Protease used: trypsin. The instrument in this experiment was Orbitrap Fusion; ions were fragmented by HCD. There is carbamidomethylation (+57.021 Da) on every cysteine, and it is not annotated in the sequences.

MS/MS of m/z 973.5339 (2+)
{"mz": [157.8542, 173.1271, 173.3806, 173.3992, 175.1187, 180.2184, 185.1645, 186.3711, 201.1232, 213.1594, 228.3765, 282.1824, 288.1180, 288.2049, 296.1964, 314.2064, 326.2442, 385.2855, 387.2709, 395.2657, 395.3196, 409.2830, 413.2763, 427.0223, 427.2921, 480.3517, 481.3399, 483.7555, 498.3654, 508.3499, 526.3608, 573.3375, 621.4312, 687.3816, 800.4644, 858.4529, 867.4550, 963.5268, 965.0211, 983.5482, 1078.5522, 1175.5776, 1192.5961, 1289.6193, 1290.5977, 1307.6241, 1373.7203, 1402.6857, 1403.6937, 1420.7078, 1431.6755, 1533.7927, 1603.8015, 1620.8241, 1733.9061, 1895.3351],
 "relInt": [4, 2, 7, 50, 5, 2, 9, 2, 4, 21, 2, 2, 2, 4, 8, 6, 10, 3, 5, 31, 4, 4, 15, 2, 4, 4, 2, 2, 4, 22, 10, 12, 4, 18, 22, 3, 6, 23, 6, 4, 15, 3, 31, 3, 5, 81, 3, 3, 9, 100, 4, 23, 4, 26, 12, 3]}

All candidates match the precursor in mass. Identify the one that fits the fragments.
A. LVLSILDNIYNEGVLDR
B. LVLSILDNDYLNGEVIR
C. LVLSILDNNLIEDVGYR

B fits best. Matching the b and y ions to the spectrum gives 13 for A, 21 for B and 13 for C.

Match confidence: 0.99
Assigned peaks: int LS-28 at 173.1271, y1 at 175.1187, a2 at 185.1645, int LS at 201.1232, b2 at 213.1594, y2 at 288.2049, int LSI-18 at 296.1964, int LSI at 314.2064, b3 at 326.2442, y3 at 387.2709, b4-18 at 395.2657, b4 at 413.2763, int LSIL at 427.2921, a5 at 498.3654, b5-18 at 508.3499, b5 at 526.3608, y5 at 573.3375, b6-18 at 621.4312, y6 at 687.3816, y7 at 800.4644, y15-18(2+) at 858.4529, y15(2+) at 867.4550, y8 at 963.5268, parent-17(2+) at 965.0211, b9 at 983.5482, y9 at 1078.5522, y10-17 at 1175.5776, y10 at 1192.5961, y11-18 at 1289.6193, y11-17 at 1290.5977, y11 at 1307.6241, b12 at 1373.7203, y12-18 at 1402.6857, y12-17 at 1403.6937, y12 at 1420.7078, y13 at 1533.7927, y14-17 at 1603.8015, y14 at 1620.8241, y15 at 1733.9061